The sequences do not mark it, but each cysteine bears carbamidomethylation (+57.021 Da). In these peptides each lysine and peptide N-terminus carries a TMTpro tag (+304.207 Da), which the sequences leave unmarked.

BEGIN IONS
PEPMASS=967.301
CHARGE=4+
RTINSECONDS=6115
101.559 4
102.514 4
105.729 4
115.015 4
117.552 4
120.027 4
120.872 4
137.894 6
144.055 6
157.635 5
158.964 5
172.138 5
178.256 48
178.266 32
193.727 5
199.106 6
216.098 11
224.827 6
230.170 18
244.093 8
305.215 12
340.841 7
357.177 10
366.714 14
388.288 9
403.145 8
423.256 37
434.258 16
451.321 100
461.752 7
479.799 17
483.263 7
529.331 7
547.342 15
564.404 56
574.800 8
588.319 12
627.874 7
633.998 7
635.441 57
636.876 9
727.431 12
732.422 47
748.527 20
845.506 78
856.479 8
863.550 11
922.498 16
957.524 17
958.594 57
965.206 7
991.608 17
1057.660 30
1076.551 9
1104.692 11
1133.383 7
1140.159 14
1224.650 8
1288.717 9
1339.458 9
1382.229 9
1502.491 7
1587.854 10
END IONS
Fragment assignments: {"int QS": 216.098, "int QD": 244.093, "whole tag": 305.215, "int IQD": 357.177, "int SAED": 403.145, "b1": 434.258, "y1": 451.321, "b2-H2O": 529.331, "b2": 547.342, "y2": 564.404, "y3": 635.441, "b4": 732.422, "y4": 748.527, "b5": 845.506, "y5": 863.550, "b6": 958.594, "y6": 991.608, "b7": 1057.660, "y7": 1104.692, "y15^2": 1140.159, "b17^2": 1224.650, "y18-H2O^2": 1288.717, "b12": 1587.854}
Proposed peptides:
  EIGQLIVQSAEDPEKSDSQVIQDIALK (secure, 99%)
Formula: C151[13C]21H288N36[15N]6O56 | Share of listed intensity explained: 59% | Species: Mus musculus | Neutral mass: 3865.175 Da | Order not shown by the fragments: G3-Q4, Q8-D12, P13-D17, S18-V20

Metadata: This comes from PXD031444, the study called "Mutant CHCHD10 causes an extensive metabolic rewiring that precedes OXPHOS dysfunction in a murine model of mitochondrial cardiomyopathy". The sample derives from Mus musculus. Recorded for this sample: material: heart. The proteins underwent trypsin digestion. Acquisition: HCD on Orbitrap Fusion Lumos.